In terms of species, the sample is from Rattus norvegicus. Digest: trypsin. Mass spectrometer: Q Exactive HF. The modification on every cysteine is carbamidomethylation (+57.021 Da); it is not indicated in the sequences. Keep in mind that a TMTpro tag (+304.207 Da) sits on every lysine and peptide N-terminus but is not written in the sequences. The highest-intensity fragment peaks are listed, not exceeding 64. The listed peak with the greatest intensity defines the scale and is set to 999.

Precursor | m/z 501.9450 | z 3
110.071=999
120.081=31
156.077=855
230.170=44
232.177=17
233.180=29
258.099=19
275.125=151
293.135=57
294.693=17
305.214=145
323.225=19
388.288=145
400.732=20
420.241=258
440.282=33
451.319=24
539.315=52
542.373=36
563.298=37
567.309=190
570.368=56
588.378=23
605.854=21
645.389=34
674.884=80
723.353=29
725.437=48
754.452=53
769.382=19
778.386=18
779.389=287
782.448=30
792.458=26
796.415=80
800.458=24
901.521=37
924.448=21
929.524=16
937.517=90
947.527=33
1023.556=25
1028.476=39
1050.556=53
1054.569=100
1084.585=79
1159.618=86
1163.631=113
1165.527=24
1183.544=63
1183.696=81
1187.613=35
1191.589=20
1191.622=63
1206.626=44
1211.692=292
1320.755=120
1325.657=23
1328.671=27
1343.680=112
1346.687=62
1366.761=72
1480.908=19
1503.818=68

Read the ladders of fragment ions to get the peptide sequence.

The precursor's neutral mass is 1502.813 Da, given m/z 501.9450 and charge 3+.

From the C-terminus, the y series, with water plus one proton (19.018) as its origin:
y1 156.077: +137.059 = H
y2 293.135: +137.058 = H
y3 725.437: +432.302 = K(+304.21)
y5 937.517: +212.080 = maybe D + P; order not shown
y6 1084.585: +147.068 = F
From the last y ion up to MH+: 419.24 = D with the terminal +304.21

b ladder from the N-terminus, baseline proton = 1.007:
b1 420.241: +419.234 = D with the terminal +304.21
b2 567.309: +147.068 = F
b4 779.389: +212.080 = maybe D + P; order not shown
b5 1211.692: +432.303 = K(+304.21)
Last b -> MH+ - H2O (whole peptide): 274.12 = a gap consistent with H + H

These steps get as far as DF[gap 212.080]KHH, leaving the gaps open.

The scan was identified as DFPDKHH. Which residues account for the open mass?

- PD: calculated 212.080, observed 212.080
Whole peptide: calculated 1502.813 Da, measured 1502.813.

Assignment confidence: 99%
Fragment annotation:
156.077 y1
293.135 y2
725.437 y3
937.517 y5
1084.585 y6
420.241 b1
567.309 b2
779.389 b4
1211.692 b5
674.884 b6++
275.125 y2-H2O
539.315 a2
1183.696 a5
1503.818 parent
542.373 internal KH-CO
570.368 internal KH
645.389 internal PDK
782.448 internal PDKH
792.458 internal FPDK
110.071 imm. H
120.081 imm. F
305.214 tag ion